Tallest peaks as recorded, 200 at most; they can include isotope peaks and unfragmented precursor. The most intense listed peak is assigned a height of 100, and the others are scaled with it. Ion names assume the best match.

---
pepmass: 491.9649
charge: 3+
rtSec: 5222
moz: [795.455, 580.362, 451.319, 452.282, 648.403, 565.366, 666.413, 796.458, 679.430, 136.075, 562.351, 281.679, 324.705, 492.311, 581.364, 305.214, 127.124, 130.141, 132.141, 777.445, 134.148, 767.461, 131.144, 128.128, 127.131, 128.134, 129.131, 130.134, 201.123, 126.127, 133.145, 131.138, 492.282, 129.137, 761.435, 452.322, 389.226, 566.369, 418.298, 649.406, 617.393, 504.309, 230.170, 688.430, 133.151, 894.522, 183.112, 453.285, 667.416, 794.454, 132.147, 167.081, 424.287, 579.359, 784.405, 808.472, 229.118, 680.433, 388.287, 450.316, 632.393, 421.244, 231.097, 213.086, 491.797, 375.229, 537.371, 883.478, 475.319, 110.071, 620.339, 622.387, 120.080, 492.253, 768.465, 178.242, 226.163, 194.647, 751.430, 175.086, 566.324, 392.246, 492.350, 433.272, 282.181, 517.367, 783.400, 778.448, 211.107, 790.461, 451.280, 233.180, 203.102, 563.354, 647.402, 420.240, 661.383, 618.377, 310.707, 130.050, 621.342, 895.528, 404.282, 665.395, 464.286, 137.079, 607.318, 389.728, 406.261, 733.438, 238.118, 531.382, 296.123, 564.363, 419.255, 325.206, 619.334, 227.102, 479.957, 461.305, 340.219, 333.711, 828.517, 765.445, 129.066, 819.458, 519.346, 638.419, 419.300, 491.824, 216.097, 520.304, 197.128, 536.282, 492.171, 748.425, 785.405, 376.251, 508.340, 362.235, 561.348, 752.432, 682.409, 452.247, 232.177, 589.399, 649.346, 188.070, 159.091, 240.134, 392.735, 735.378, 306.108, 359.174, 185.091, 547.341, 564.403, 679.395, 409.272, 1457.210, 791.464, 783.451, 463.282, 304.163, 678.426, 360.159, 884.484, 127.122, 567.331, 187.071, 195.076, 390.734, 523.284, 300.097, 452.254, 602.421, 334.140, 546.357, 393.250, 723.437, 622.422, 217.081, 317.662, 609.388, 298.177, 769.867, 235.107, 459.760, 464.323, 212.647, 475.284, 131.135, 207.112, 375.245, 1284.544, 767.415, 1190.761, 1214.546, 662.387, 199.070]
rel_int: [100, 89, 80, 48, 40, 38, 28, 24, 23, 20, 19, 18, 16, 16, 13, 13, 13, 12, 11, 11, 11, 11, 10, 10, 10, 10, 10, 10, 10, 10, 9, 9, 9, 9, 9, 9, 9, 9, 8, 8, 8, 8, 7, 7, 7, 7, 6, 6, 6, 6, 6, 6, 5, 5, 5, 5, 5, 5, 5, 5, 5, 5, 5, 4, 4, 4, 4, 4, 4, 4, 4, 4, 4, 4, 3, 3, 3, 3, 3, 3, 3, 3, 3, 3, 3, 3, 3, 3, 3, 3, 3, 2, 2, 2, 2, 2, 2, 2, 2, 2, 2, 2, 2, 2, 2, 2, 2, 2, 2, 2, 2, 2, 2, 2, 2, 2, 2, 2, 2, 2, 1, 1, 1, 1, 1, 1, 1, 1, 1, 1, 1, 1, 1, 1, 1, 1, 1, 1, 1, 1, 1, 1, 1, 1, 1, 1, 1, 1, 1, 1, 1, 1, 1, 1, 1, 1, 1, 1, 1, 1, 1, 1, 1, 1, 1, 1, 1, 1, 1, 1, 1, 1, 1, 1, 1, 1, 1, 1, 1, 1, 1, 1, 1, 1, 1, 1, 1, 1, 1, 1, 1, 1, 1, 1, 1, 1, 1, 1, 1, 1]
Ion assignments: 451.319 y1, 226.163 y1 2+, 580.362 y2, 679.430 y3, 340.219 y3 2+, 808.472 y4, 452.282 b1, 565.366 b2, 666.413 b3, 795.455 b4, 894.522 b5, 562.351 y2-H2O, 281.679 y2-H2O 2+, 790.461 y4-H2O, 648.403 b3-H2O, 777.445 b4-H2O, 424.287 a1, 537.371 a2, 638.419 a3, 767.461 a4, 201.123 int(EV-CO), 203.102 int(TE-CO), 211.107 int(EV-H2O), 213.086 int(TE-H2O), 229.118 int(EV), 231.097 int(TE), 120.080 F immonium, 305.214 tag ion, 126.127 reporter, 127.122 reporter, 127.124 reporter, 127.131 reporter, 128.128 reporter, 128.134 reporter, 129.131 reporter, 129.137 reporter, 130.134 reporter, 130.141 reporter, 131.135 reporter, 131.138 reporter, 131.144 reporter, 132.141 reporter, 132.147 reporter, 133.145 reporter, 133.151 reporter, 134.148 reporter, 282.181 y2-H2O 2+ isotope, 453.285 b1 isotope, 563.354 y2-H2O isotope, 564.363 y2-H2O 2nd isotope, 566.369 b2 isotope, 581.364 y2 isotope, 649.406 b3-H2O isotope, 667.416 b3 isotope, 680.433 y3 isotope, 768.465 a4 isotope, 778.448 b4-H2O isotope, 791.464 y4-H2O isotope, 796.458 b4 isotope, 895.528 b5 isotope
Proposed peptide: (tmtpro)-FLTEVEK(tmtpro)
Est. probability: 50%
Next best: (tmtpro)-FITEVEK(tmtpro) (prob. 50%)
I/L variants: identical fragment masses.
Observed mass: 1472.873 Da

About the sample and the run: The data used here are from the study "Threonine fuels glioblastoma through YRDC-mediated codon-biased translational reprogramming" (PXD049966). The biological material was derived from Homo sapiens. Cell pellets lysed in NP-40 buffer with protease and phosphatase inhibitors; 50 µg protein trypsin-digested, TMTpro labelled, fractionated, and analysed on an Orbitrap Fusion Lumos with MS2 acquisition. The protease used was trypsin. MS/MS on Orbitrap Fusion Lumos, fragmentation by HCD.